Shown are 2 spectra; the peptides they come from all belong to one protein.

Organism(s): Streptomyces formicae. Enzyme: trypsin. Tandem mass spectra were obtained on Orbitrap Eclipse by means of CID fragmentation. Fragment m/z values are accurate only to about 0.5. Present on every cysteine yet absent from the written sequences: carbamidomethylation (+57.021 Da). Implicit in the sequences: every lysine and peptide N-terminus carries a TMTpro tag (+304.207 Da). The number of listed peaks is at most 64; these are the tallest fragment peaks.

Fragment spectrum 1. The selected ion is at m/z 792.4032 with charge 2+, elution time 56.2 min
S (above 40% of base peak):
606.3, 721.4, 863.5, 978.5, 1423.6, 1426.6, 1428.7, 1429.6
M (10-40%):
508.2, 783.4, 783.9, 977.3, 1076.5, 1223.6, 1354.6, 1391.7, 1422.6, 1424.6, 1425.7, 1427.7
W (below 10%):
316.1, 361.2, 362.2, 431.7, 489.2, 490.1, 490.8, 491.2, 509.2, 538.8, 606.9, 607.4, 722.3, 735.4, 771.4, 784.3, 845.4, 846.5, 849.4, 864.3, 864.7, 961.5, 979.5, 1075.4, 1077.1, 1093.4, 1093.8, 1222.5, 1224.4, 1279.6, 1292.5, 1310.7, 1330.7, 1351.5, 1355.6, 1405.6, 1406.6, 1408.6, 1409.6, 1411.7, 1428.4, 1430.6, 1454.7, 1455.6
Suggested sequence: GEDDQQVFSVR (confidence 0.99)
Peak annotations: y3 +SVR at 361.2 | y4 +F at 508.2 | y6 +QV at 735.4 | y7 +Q at 863.5 | y8 +D at 978.5 | y9 +D at 1093.4 | y10 +E at 1222.5 | b2 +GE at 491.2 | b3 +D at 606.3 | b4 +D at 721.4 | b5 +Q at 849.4 | b6 +Q at 977.3 | b7 +V at 1076.5 | b8 +F at 1223.6 | b9 +S at 1310.7 | b10 +V at 1409.6 | y7-H2O at 845.4 | y7-NH3 at 846.5 | y8-NH3 at 961.5 | y9-H2O at 1075.4 | b9-H2O at 1292.5 | b10-H2O at 1391.7 | precursor-H2O(2+) at 783.4 | y4 13C at 509.2 | b4 13C at 722.3 | y8 13C at 979.5 | b8 13C at 1224.4

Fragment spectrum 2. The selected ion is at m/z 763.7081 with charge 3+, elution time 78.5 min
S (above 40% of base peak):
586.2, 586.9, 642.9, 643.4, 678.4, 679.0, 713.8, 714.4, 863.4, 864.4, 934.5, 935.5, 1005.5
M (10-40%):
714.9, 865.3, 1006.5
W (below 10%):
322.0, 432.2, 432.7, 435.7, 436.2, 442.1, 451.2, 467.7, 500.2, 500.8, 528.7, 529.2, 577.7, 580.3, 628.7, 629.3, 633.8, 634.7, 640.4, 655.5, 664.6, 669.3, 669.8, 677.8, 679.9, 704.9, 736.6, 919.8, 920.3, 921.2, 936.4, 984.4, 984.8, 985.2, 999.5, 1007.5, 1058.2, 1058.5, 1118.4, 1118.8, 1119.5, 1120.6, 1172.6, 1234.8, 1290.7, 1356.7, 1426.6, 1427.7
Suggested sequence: HVVDDEGDLAAPWEEFR (confidence 0.99)
Peak annotations: y3 +EFR at 451.2 | y4 +E at 580.3 | y6 +PW at 863.4 | y6(2+) at 432.2 | y7 +A at 934.5 | y7(2+) at 467.7 | y8 +A at 1005.5 | y11 +GDL at 1290.7 | b1 +H at 442.1 | b3 +VV at 640.4 | b6 +DDE at 999.5 | b6(2+) at 500.2 | b8(2+) +GD at 586.2 | b9(2+) +L at 642.9 | b10(2+) +A at 678.4 | b11 +A at 1426.6 | b11(2+) at 713.8 | b15(2+) at 984.4 | b16(2+) +F at 1058.2 | b11-H2O(2+) at 704.9 | b10-H2O(2+) or b10-NH3(2+) at 669.8 | y6 13C at 864.4 | y8 13C at 1006.5 | b11 13C at 1427.7

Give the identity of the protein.
YbjN domain-containing protein (KY5_4245, A0A291QCS2).

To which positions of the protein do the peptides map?
HVVDDEGDLAAPWEEFR (45-61), GEDDQQVFSVR (68-78).

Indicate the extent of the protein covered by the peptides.
15% (28 of 182 residues).